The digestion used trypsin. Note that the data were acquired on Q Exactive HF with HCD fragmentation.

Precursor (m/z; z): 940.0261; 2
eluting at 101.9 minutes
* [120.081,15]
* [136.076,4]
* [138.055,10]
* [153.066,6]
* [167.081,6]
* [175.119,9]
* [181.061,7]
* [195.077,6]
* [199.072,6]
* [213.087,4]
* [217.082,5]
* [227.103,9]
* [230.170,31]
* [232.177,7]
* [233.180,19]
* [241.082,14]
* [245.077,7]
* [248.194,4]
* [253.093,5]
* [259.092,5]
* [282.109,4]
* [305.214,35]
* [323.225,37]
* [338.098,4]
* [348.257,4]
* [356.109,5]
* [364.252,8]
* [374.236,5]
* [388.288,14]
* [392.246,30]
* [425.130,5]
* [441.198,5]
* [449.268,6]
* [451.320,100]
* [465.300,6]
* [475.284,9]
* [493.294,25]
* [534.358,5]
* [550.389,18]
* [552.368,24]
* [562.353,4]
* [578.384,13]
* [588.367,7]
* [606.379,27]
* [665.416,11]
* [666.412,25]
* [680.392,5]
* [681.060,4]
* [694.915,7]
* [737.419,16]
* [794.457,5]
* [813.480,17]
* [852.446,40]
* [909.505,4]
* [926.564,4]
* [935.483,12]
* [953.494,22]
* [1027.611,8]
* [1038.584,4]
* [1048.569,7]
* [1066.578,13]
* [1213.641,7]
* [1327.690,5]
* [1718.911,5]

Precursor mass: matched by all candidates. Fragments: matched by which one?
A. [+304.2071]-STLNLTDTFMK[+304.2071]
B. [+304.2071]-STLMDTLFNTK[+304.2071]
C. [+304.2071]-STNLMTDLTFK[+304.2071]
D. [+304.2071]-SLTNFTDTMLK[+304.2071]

Choose B, [+304.2071]-STLMDTLFNTK[+304.2071].

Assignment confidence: 0.99
Matched peaks: 120.08 imm F, 199.07 int. DT-H2O, 217.08 int. DT, 305.21 cleaved tag, 364.25 a1, 392.25 b1, 451.32 y1, 465.30 a2, 475.28 b2-H2O, 493.29 b2, 534.36 y2-H2O, 552.37 y2, 578.38 a3, 588.37 b3-H2O, 606.38 b3, 666.41 y3, 737.42 b4, 813.48 y4, 852.45 b5, 926.56 y5, 935.48 b6-H2O, 953.49 b6, 1027.61 y6, 1038.58 a7, 1048.57 b7-H2O, 1066.58 b7, 1213.64 b8, 1327.69 b9